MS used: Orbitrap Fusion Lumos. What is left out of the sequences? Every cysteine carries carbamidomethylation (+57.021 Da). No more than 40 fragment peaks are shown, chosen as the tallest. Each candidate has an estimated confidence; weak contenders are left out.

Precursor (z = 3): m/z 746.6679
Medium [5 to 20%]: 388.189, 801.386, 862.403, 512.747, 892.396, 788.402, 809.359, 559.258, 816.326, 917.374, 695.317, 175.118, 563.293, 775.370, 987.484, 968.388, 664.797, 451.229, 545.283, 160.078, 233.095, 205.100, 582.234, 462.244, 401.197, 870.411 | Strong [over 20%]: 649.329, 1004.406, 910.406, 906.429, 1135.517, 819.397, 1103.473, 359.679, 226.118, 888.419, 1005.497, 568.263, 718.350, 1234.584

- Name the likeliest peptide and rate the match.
  MTDPHLNTPQVSTS[Phospho]PTFER [firm]

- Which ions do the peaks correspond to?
  649.329: y5+; 1004.406: y8+; 910.406: b8+; 906.429: y8-H3PO4+; 1135.517: b10+; 819.397: y7-H3PO4+; 1103.473: y9+; 359.679: y6-H3PO4++; 226.118: y3++; 1005.497: y9-H3PO4+; 568.263: b10++; 718.350: y6-H3PO4+; 1234.584: b11+; 892.396: b8-H2O+; 809.359: b7+; 559.258: b10-H2O++; 816.326: y6+; 917.374: y7+; 695.317: b6+; 175.118: y1+; 563.293: PHLNT internal; 664.797: y11++; 451.229: y3+; 233.095: b2+; 205.100: a2+; 582.234: b5+; 462.244: PHLN internal

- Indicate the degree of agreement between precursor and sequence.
  Theory gives m/z 746.6681; the error is then -0.2 ppm.

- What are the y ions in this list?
  y1, y3, y5, y6, y7, y8, y9 and y11.

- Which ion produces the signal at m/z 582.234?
  The signal at m/z 582.234 corresponds to b5+, namely the first 5 residues (MTDPH), charge 1+.